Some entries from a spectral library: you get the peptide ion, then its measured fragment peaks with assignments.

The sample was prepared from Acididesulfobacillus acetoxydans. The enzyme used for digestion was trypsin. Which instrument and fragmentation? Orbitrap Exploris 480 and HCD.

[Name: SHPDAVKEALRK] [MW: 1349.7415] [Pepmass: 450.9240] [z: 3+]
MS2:
102.056/0.11 "imm(E)"
110.072/0.07 "imm(H)"
129.103/0.41 "y1-H2O"
130.087/0.05 "y1-NH3"
147.113/0.08 "y1"
152.083/0.05
157.099/0.04
166.062/0.06
167.095/0.05
179.094/0.03
195.089/0.06
197.105/0.18 "a2"
207.089/0.04 "b2-H2O"
208.073/0.17
213.088/0.13 "int PD"
217.084/0.03
225.100/0.69 "b2"
231.099/0.08
241.083/0.07
259.095/0.03
284.126/0.19 "int PDA"
313.706/0.05
322.711/0.03
355.199/0.08
359.242/0.03
372.742/0.05 "y6++"
378.227/0.04
383.194/0.09 "int PDAV"
387.198/0.16
402.285/0.12
408.559/0.03
416.301/0.04 "y3"
421.913/0.06 "y11+++"
433.743/0.08
441.755/0.04
442.748/1.00
457.797/0.11 "y8++"
487.337/0.15 "y4"
488.273/0.05
490.781/0.05
499.788/0.18
508.220/0.08 "b5"
515.383/0.11
515.806/0.05
554.831/0.06 "y10-H2O++"
555.331/0.06 "y10-H2O++ iso1"
563.836/0.83 "y10++"
607.292/0.05 "b6"
616.381/0.36 "y5"
622.322/0.04
626.394/0.04
639.312/0.09
644.412/0.26
686.460/0.04
710.389/0.04
726.419/0.09
727.431/0.04
738.383/0.04
744.476/0.23 "y6"
756.402/0.04
773.461/0.07
843.541/0.06 "y7"
914.585/0.04 "y8"
1029.610/0.04 "y9"
Est. probability: 0.99

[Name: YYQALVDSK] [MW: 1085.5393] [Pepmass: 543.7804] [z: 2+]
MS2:
101.072/0.16 "imm(Q)"
110.072/0.12
115.088/0.15
129.067/0.08
129.103/0.33 "y1-H2O"
136.076/0.55 "imm(Y)"
143.083/0.16
143.119/0.08
157.134/0.51
175.120/0.32
183.077/0.07
185.129/0.40
200.104/0.41
207.114/0.07
234.147/0.10 "y2"
243.111/0.07
243.145/0.08
256.168/0.06
271.142/0.11
288.205/0.10
297.122/0.05
299.140/0.31 "a2"
327.137/0.07 "b2"
340.163/0.05
349.174/0.09 "y3"
351.213/0.12
385.184/0.09
406.730/0.11
417.251/0.06
434.231/0.05
444.715/0.17
472.266/0.09
472.761/0.09
473.322/0.10
501.232/0.06
507.784/0.15
509.272/0.07
512.781/0.06
516.315/0.11
525.289/0.13
534.786/0.07
595.295/0.06
604.366/0.06
632.367/0.16 "y6"
644.377/0.09
657.400/0.09
701.411/1.00
739.400/0.06
742.410/0.07 "y7-H2O"
743.399/0.14 "y7-NH3"
754.464/0.06
760.417/0.14 "y7"
802.402/0.06
812.443/0.08
813.432/0.11
815.466/0.23
829.459/0.13
830.461/0.32
866.459/0.07
884.464/0.07
900.495/0.15
901.498/0.59
923.478/0.07
943.518/0.13
Est. probability: 0.99

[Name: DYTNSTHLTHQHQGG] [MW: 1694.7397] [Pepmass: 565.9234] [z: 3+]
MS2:
101.072/0.05 "imm(Q)"
110.072/0.10 "imm(H)"
112.087/0.04
129.103/0.22
136.076/0.19 "imm(Y)"
175.120/0.70
212.141/0.03
233.093/0.03
243.110/0.05 "y3-H2O"
251.104/0.84 "a2"
261.122/0.06 "y3"
266.126/0.06
269.126/0.11
276.141/0.04
279.099/0.09 "b2"
286.153/0.05
290.147/0.11
389.222/0.04
398.180/0.08 "y4"
501.264/0.61
507.745/0.03 "y9++"
509.216/0.04 "y5-NH3"
527.254/0.03
534.317/0.16
535.768/0.06
536.269/0.07
539.760/0.05
540.250/0.03
547.772/0.05
548.265/0.20
548.353/0.04
553.313/0.14
556.781/0.74
557.277/1.00
559.920/0.03 "prec-H2O+++"
578.262/0.08
579.277/0.06
588.293/0.03
592.786/0.04 "y11-H2O++"
601.790/0.06 "y11++"
602.286/0.06 "y11++ iso1"
615.315/0.13
643.309/0.07
650.294/0.05 "y12-NH3++"
654.324/0.03
658.812/0.17 "y12++"
663.302/0.05 "y6"
682.353/0.06
700.335/0.07 "y13-H2O++"
700.828/0.13 "y13-NH3++"
709.336/0.35 "y13++"
743.409/0.10
764.347/0.08 "y7"
800.365/0.03
828.366/0.10
842.480/0.07
845.413/0.24
856.493/0.08
865.428/0.04
877.428/0.06 "y8"
938.436/0.04
956.452/0.47
974.477/0.04
1020.487/0.05
Est. probability: 0.99

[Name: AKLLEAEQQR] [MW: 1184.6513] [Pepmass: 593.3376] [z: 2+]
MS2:
101.071/0.07 "imm(Q)"
102.055/0.26 "imm(E)"
129.103/0.62
129.115/0.04 "imm(R)"
136.077/0.09
139.468/0.05
147.114/0.05
173.592/0.04
175.121/0.11 "y1"
183.115/0.04 "b2-NH3"
183.161/0.04
187.072/0.04
200.141/0.27 "b2"
238.085/0.05
246.127/0.12
247.109/0.64
256.096/0.04
264.103/0.06
264.135/0.36
270.185/0.14
274.122/0.24
275.104/0.31
284.091/0.23
292.132/0.22
293.119/0.04
295.215/0.09 "b3-H2O"
300.160/0.05
302.102/0.13
313.227/0.11 "b3"
370.214/0.04
376.154/0.06
378.730/0.28
383.270/0.07
403.165/0.10
404.150/0.17
431.236/0.06 "y3"
460.186/0.14
461.173/0.07
465.169/0.10
499.791/0.31
503.231/0.07
529.311/0.11
557.823/0.11 "y9++"
560.285/0.07 "y4"
575.210/1.00
575.790/0.05
576.200/0.07
583.349/0.05
583.796/0.05
584.342/0.06 "prec-H2O++"
584.819/0.06 "prec-NH3++"
585.321/0.11
631.323/0.23 "y5"
739.432/0.09
742.353/0.08 "y6-H2O"
756.457/0.09
757.445/0.06
760.360/0.54 "y6"
760.508/0.05
855.427/0.08 "y7-H2O"
873.450/0.53 "y7"
986.532/0.64 "y8"
Est. probability: 0.99

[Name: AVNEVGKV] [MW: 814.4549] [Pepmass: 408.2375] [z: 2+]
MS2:
101.072/0.03
102.056/0.04 "imm(E)"
104.054/0.05
110.073/0.03
118.087/0.03 "y1"
129.067/0.04
129.103/0.36
130.087/0.04
136.077/0.04
143.119/1.00 "a2"
147.114/0.04
169.135/0.05
171.114/0.27 "b2"
173.130/0.06
175.120/0.09
185.093/0.03
186.125/0.21 "int GK"
197.131/0.04
201.126/0.05
214.120/0.03 "int VN"
216.100/0.05
226.084/0.03
235.659/0.04
239.153/0.03
244.094/0.20
246.183/0.09 "y2"
247.077/0.03
285.157/0.06 "b3"
285.195/0.06 "y3-H2O"
303.205/0.27 "y3"
306.158/0.03
316.693/0.04
327.893/0.04
343.163/0.14 "int VNE"
357.224/0.03
385.223/0.06
393.274/0.03
402.274/0.18 "y4"
427.289/0.03
432.257/0.06
454.262/0.05
454.764/0.05
457.292/0.03
488.288/0.03
491.334/0.16
504.281/0.03
513.310/0.06 "y5-H2O"
531.322/0.14 "y5"
540.329/0.04
544.361/0.06
570.376/0.05
577.362/0.06
614.333/0.05
625.345/0.03
627.348/0.05 "y6-H2O"
628.334/0.12 "y6-NH3"
629.325/0.03
632.377/0.09
645.360/0.56 "y6"
669.366/0.03
672.458/0.07
685.410/0.07
744.428/0.04 "y7"
785.537/0.09
Est. probability: 0.99